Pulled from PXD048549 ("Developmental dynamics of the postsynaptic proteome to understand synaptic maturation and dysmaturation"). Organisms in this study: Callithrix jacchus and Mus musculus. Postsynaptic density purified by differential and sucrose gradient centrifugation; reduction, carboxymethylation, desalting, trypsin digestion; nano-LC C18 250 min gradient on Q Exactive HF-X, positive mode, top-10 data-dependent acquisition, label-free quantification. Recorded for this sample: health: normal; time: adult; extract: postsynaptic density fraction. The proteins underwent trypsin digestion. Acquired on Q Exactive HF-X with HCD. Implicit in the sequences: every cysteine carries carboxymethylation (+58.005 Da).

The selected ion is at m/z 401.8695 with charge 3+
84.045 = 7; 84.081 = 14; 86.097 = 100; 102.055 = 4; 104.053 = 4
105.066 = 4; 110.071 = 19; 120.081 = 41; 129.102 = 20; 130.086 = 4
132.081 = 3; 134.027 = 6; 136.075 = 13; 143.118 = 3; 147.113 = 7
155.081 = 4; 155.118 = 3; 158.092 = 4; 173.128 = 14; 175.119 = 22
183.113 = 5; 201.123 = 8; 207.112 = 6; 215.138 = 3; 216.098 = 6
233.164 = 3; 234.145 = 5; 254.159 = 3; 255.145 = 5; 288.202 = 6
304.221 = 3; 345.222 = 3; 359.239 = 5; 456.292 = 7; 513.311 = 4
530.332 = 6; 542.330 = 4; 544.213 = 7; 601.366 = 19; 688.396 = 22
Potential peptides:
1) RPECFGPALR (0.99)
Calculated mass: 1202.5866 Da; Precursor error: +0.0 ppm; Bond coverage: 7 of 9; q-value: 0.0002
Fragment assignments:
84.045 = 7 <imm. E-H2O>; 84.081 = 14 <n/a>; 86.097 = 100 <imm. L/I>; 102.055 = 4 <imm. E>; 104.053 = 4 <n/a>
105.066 = 4 <n/a>; 110.071 = 19 <n/a>; 120.081 = 41 <imm. F>; 129.102 = 20 <n/a>; 130.086 = 4 <n/a>
132.081 = 3 <n/a>; 134.027 = 6 <n/a>; 136.075 = 13 <n/a>; 143.118 = 3 <n/a>; 147.113 = 7 <n/a>
155.081 = 4 <int(GP)>; 155.118 = 3 <n/a>; 158.092 = 4 <y1-NH3+>; 173.128 = 14 <n/a>; 175.119 = 22 <y1+>
183.113 = 5 <n/a>; 201.123 = 8 <n/a>; 207.112 = 6 <n/a>; 215.138 = 3 <n/a>; 216.098 = 6 <n/a>
233.164 = 3 <n/a>; 234.145 = 5 <n/a>; 254.159 = 3 <b2+>; 255.145 = 5 <n/a>; 288.202 = 6 <y2+>
304.221 = 3 <n/a>; 345.222 = 3 <n/a>; 359.239 = 5 <y3+>; 456.292 = 7 <y4+>; 513.311 = 4 <y5+>
530.332 = 6 <n/a>; 542.330 = 4 <n/a>; 544.213 = 7 <b4+>; 601.366 = 19 <n/a>; 688.396 = 22 <n/a>